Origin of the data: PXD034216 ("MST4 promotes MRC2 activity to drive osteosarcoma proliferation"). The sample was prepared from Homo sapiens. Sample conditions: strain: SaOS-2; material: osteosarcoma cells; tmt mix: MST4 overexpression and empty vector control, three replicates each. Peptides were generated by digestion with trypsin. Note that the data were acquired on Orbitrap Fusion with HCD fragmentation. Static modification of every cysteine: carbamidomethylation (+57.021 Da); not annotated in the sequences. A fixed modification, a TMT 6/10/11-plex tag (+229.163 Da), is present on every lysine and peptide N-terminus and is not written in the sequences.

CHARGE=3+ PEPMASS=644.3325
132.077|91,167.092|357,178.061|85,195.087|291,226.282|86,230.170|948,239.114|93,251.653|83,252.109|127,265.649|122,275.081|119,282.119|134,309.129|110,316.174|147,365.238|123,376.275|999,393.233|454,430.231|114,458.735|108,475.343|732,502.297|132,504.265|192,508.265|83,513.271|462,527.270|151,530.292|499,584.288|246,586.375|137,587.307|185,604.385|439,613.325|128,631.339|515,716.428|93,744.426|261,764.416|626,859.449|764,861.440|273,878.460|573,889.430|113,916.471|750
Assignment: YHTIN(+0.98)GHNCEVK - 99%
Mods: deamidation on N5 | Precursor mass error: -0.8 ppm | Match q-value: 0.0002
Matched peaks:
y1+ 376.28
y2+ 475.34
y3+ 604.39
y4+ 764.42
y5+ 878.46
y6++ 508.27
b1+ 393.23
b2+ 530.29
b2++ 265.65
b3+ 631.34
b3++ 316.17
b4+ 744.43
b5+ 859.45
b5++ 430.23
b6+ 916.47
b6++ 458.74
b7++ 527.27
b8++ 584.29
y3-H2O+ 586.38
y5-NH3+ 861.44
b3-H2O+ 613.33
a1+ 365.24
a2+ 502.30
a4+ 716.43
GH-CO internal 167.09
GH internal 195.09
HT internal 239.11
HN internal 252.11
NC internal 275.08
GHN internal 309.13
tag ion 230.17